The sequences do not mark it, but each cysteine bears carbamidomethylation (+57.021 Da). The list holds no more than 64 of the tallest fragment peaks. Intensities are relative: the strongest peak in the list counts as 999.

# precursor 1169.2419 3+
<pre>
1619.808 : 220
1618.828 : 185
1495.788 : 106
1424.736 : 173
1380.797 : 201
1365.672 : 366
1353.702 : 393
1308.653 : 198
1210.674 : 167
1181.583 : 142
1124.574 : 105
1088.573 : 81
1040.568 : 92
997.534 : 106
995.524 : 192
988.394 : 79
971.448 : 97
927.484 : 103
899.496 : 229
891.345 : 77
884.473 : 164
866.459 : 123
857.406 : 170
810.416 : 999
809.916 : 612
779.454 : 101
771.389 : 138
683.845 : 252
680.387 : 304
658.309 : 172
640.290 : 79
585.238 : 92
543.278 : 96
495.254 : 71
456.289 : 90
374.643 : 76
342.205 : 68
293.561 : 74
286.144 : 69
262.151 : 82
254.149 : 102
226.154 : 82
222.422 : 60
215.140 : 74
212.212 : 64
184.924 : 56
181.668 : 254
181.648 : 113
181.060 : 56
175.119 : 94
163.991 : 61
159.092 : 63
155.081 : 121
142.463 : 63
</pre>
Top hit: LGDTGVDLLLCDSTNAEIPGVGPSESEVGPTLHR
P(correct): 90%
Other contenders: none
Modified residues: only the fixed ones; Precursor mass error: -0.1 ppm; Share of listed intensity explained: 52%; Source protein: Ribonuclease J (rnj, P9WGZ9); Organism: Mycobacterium tuberculosis
Peaks accounted for: 175.119 is y1+, 254.149 is internal-PGV, 286.144 is b3+, 342.205 is internal-DLL, 495.254 is internal-PGVGPS, 543.278 is b6+, 640.290 is b7-H2O+, 658.309 is b7+, 680.387 is y6+, 771.389 is b8+, 779.454 is y7+, 809.916 is y16++, 810.416 is y16++ 13C, 866.459 is y17++, 884.473 is b9+, 995.524 is y9+, 1124.574 is y10+, 1308.653 is y12+, 1365.672 is y13+, 1424.736 is y27++, 1618.828 is y16+

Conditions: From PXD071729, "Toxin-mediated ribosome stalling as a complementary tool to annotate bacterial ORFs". Organism: Mycobacterium tuberculosis H37Rv. Protease used: trypsin. Tandem mass spectra were obtained on Orbitrap Eclipse.